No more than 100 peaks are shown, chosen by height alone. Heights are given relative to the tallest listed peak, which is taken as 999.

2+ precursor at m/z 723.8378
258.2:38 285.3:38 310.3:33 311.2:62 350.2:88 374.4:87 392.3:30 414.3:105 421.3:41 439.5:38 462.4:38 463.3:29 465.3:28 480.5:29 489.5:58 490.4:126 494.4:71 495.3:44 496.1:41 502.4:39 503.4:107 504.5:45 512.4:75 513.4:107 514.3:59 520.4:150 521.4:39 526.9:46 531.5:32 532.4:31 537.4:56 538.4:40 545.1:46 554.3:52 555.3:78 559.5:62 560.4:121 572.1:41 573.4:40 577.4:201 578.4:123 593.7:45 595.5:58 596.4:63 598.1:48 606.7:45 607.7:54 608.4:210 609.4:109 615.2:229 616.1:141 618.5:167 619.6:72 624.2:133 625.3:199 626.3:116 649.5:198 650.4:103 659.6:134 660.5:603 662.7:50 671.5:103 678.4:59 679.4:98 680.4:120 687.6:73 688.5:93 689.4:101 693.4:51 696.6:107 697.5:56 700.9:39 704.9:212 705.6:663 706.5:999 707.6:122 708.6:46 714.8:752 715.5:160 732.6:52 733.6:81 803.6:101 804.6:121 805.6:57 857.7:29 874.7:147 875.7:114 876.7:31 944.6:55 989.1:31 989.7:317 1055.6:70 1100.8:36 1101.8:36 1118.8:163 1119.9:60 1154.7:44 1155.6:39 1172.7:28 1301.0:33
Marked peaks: 374.4 = y3, 503.4 = y4, 618.5 = y5, 733.6 = y6, 804.6 = y7, 989.7 = y9, 1118.8 = y10, 624.2 = y11(2+), 659.6 = y12(2+), 944.6 = b9, 1172.7 = b11, 857.7 = y8-H2O, 1100.8 = y10-H2O, 311.2 = b3-H2O, 554.3 = b5-H2O, 555.3 = b5-NH3, 696.6 = b7-H2O, 1055.6 = b10-H2O, 1154.7 = b11-H2O, 714.8 = parent-H2O(2+), 504.5 = y4 isotope, 619.6 = y5 isotope, 805.6 = y7 isotope, 1119.9 = y10 isotope
Plausible peptides:
* EAQENAAN(+0.98)DEVKK - fairly high, 90%
Modifications: deamidation on N8; Formula: C58H95N17O26; Calculated monoisotopic mass: 1445.6634 Da; Intensity explained: 26%; Measured neutral mass: 1445.661 Da

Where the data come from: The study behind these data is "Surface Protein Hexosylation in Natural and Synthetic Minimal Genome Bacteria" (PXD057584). Organisms in this study: Mycoplasmoides genitalium G37 and Mycoplasma mycoides subsp. capri str. GM12. The study tests whether the surface protein hexosylation system, which uses hexoses cleaved from exogenous oligosaccharides, is conserved in minimal-genome mycoplasmas, including the synthetic minimal bacterium JCVI-Syn3A. Membrane-enriched proteins were digested and analysed by LC-MS/MS to find hexosylated peptides and sites. Experimental condition: strain: JCVI-Syn3A; material: membrane-enriched cell fraction; genotype: synthetic minimal genome; medium: SP4 medium with 3 mg/mL maltose; time: stationary phase; extract: trypsin/Lys-C digest, C18 cleanup. Proteins were cut into peptides with trypsin. The experiment used LTQ Orbitrap Velos Pro as its mass spectrometer. Fragments were measured at unit resolution, so match them within 0.5 m/z.